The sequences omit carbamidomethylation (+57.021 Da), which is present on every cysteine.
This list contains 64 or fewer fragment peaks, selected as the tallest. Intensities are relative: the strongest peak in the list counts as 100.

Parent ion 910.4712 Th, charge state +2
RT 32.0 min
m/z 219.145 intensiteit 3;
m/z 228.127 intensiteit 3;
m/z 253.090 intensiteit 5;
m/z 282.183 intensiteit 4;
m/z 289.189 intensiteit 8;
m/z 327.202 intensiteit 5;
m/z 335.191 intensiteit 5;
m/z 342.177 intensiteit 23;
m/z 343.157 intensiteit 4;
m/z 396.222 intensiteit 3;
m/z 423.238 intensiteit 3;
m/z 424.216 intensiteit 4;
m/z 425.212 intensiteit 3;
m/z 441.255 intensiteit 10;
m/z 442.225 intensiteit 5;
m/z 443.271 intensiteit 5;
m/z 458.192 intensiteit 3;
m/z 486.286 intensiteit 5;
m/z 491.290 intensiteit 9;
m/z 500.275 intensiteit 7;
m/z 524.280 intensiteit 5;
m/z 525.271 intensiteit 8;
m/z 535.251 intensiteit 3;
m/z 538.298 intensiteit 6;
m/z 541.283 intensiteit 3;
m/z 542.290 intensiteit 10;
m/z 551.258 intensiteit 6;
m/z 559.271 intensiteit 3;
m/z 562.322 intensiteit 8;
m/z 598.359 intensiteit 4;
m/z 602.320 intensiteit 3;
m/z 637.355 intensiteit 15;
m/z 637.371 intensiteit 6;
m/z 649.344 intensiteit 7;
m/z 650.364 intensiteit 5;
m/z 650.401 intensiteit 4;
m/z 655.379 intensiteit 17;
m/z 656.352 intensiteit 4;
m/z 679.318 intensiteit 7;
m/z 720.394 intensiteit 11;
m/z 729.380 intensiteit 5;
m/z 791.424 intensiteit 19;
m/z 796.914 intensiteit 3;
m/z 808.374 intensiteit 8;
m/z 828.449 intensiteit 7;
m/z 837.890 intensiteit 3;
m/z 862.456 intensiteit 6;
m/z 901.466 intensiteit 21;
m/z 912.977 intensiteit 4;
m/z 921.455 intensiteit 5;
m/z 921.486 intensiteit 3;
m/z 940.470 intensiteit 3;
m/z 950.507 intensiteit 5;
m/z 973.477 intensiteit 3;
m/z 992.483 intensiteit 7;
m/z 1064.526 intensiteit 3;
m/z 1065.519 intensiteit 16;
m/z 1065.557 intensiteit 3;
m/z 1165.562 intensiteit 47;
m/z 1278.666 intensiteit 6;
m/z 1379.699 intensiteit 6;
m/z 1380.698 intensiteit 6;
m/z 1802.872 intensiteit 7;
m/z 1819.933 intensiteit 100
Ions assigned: 335.19 y3 +TSK, 551.26 y5 +DT, 679.32 y7 +GA, 808.37 y8 +E, 921.46 y9 +I, 992.48 y10 +A, 500.28 b5, 828.45 b9, 901.47 parent-H2O(2+), 1819.93 parent
Peptide: VAVETASGLAIEGADTTSK - probable
Modified residues: none | Mass error: +3.7 ppm | Intensity explained: 32% | Bonds covered: 7 of 18 | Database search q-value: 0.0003 | Taxon: Caulobacter vibrioides | Measured neutral mass: 1818.928 Da

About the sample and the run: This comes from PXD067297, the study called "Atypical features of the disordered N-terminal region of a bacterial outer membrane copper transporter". The sample analysed here came from Caulobacter vibrioides NA1000. Protease for the digest: trypsin. The peptides were measured on timsTOF Pro.